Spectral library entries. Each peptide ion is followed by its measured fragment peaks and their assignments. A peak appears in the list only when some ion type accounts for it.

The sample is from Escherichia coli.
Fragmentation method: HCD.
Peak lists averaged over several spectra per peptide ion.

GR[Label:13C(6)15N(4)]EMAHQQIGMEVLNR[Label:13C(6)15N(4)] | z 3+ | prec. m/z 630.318
101.071 ... 41 <imm Q>
102.055 ... 10 <imm E>
104.053 ... 8 <imm M>
110.071 ... 100 <imm H>
185.127 ... 40 <y1>
207.112 ... 7 <b2-NH3>
318.111 ... 9 <internal GME>
346.661 ... 15 <b6²⁺>
410.691 ... 31 <b7²⁺>
474.720 ... 14 <b8²⁺>
484.220 ... 7 <b4>
511.322 ... 14 <y4>
527.263 ... 21 <a5>
555.257 ... 33 <b5>
640.364 ... 9 <y5>
664.321 ... 21 <a6>
692.316 ... 39 <b6>
771.404 ... 6 <y6>
820.374 ... 7 <b7>
828.426 ... 43 <y7>
941.509 ... 19 <y8>
1069.563 ... 8 <y9>
Assignment confidence: 0.99

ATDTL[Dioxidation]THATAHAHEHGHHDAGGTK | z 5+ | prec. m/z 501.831
173.092 ... 100 <b2>
248.160 ... 37 <y2>
270.108 ... 30 <b3-H2O>
300.118 ... 40 <internal TDT-H2O>
305.181 ... 18 <y3>
318.129 ... 45 <internal TDT>
343.166 ... 67 <y7²⁺>
362.203 ... 34 <y4>
371.155 ... 34 <b4-H2O>
389.166 ... 27 <b4>
411.695 ... 18 <y8²⁺>
428.195 ... 22 <y12³⁺>
433.241 ... 77 <y5>
508.734 ... 21 <y10²⁺>
548.266 ... 64 <y6>
564.256 ... 17 <y11-H2O²⁺>
578.597 ... 26 <y17³⁺>
641.787 ... 31 <y12²⁺>
677.305 ... 29 <y13²⁺>
685.325 ... 49 <y7>
745.836 ... 17 <y14²⁺>
822.384 ... 17 <y8>
831.876 ... 21 <y16²⁺>
867.393 ... 20 <y17²⁺>
867.894 ... 28 <y17²⁺ iso1>
879.406 ... 23 <y9>
1016.462 ... 17 <y10>
Assignment confidence: 0.99

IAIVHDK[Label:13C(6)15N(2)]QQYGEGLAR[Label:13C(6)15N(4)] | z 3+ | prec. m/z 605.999
101.071 ... 19 <imm Q>
102.055 ... 7 <imm E>
110.071 ... 100 <imm H>
136.076 ... 35 <imm Y>
157.133 ... 46 <a2>
209.139 ... 8 <internal VH-CO>
237.134 ... 20 <internal VH>
244.092 ... 9 <internal GEG>
252.143 ... 6 <internal DK[Label:13C(6)15N(2)]>
253.093 ... 40 <internal HD>
256.164 ... 8 <y2>
298.212 ... 10 <b3>
350.218 ... 7 <internal IVH>
352.161 ... 11 <internal VHD>
371.193 ... 5 <internal EGLA>
389.202 ... 10 <internal HDK[Label:13C(6)15N(2)]>
426.269 ... 35 <y4>
517.260 ... 5 <internal HDK[Label:13C(6)15N(2)]Q>
555.312 ... 11 <y5>
612.333 ... 54 <y6>
641.828 ... 4 <y11²⁺>
701.845 ... 7 <y12-NH3²⁺>
710.357 ... 17 <y12²⁺>
759.891 ... 5 <y13²⁺>
775.396 ... 38 <y7>
885.440 ... 5 <y8-H2O>
886.430 ... 10 <y8-NH3>
903.455 ... 23 <y8>
1014.488 ... 12 <y9-NH3>
1031.513 ... 18 <y9>
1167.622 ... 19 <y10>
1265.620 ... 4 <y11-NH3>
1282.649 ... 19 <y11>
Assignment confidence: 0.99